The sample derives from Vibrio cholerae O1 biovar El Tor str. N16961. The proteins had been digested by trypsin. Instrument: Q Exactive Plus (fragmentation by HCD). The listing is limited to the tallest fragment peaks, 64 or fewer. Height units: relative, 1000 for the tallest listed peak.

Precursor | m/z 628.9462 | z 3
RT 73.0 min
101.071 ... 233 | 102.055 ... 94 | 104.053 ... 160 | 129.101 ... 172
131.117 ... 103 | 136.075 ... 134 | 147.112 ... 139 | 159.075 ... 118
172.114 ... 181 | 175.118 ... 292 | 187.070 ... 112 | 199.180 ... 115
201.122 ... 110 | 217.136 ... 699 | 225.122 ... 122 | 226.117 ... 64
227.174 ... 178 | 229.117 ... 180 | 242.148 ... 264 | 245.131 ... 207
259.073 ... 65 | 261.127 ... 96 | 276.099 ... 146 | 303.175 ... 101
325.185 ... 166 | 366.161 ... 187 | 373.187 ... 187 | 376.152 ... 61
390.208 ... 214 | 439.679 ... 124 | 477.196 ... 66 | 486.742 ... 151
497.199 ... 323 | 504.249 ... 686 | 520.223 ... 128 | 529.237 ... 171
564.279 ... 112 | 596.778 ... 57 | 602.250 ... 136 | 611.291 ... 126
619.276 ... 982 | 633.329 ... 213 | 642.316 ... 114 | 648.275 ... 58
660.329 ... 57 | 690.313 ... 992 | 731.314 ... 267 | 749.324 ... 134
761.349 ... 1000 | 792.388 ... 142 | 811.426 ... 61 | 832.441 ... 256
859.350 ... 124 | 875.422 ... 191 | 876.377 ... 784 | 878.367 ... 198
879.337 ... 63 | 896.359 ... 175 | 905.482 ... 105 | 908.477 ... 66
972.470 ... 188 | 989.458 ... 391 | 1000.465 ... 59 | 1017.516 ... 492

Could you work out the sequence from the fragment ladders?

Precursor record: m/z 628.9462 | charge 3+ | neutral mass 1883.817 Da.

Starting from water plus a proton (19.018), the y series reads from the C-terminus:
y1 175.118: +156.100 = R
y(n) 303.175: +128.057 = a gap that fits Q, or A + G (order open)
y(n) 390.208: +87.033 = S
y(n) 504.249: +114.041 = N
y(n) 619.276: +115.027 = D
y(n) 690.313: +71.037 = A
y(n) 761.349: +71.036 = A
y(n) 876.377: +115.028 = D
y(n) 989.458: +113.081 = L/I
Subtracting the last y ion from MH+: 895.37 = residues not identified by this step

Here is the b series, read from the N-terminus and starting from a proton (1.007):
b2 245.131: +244.124 = a gap that fits F + P, or L/I + M (order open)
b3 373.187: +128.056 = Q
b4 520.223: +147.036 = M(+15.99)
b5 648.275: +128.052 = Q
b6 749.324: +101.049 = T
b7 896.359: +147.035 = M(+15.99)

From these steps alone: <244.124>QM[+15.9949]QTM[+15.9949]LDAADNS<128.057>R. Each L may be isoleucine.

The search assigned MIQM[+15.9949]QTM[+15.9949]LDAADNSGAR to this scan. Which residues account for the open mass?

244.124 Da is MI, whose residues add up to 244.125.
128.057 Da is GA, whose residues add up to 128.059.
Peptide mass: 1883.818 Da (calculated).

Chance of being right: 98%
Peak identities: 101.07 = immonium Q, 104.05 = immonium M, 159.08 = DA-CO internal, 175.12 = y_1, 187.07 = DA internal, 201.12 = LD-CO internal, 217.14 = a_2, 229.12 = LD internal, 242.15 = IQ internal, 245.13 = b_2, 261.13 = M[+15.9949]L internal, 276.10 = QM[+15.9949] internal, 303.18 = y_3, 373.19 = b_3, 376.15 = M[+15.9949]LD internal, 390.21 = y_4, 477.20 = TM[+15.9949]LD internal, 504.25 = y_5, 520.22 = b_4, 602.25 = y_6-NH3, 619.28 = y_6, 648.28 = b_5, 690.31 = y_7, 731.31 = b_6-H2O, 749.32 = b_6, 761.35 = y_8, 859.35 = y_9-NH3, 876.38 = y_9, 879.34 = b_7-NH3, 896.36 = b_7, 989.46 = y_10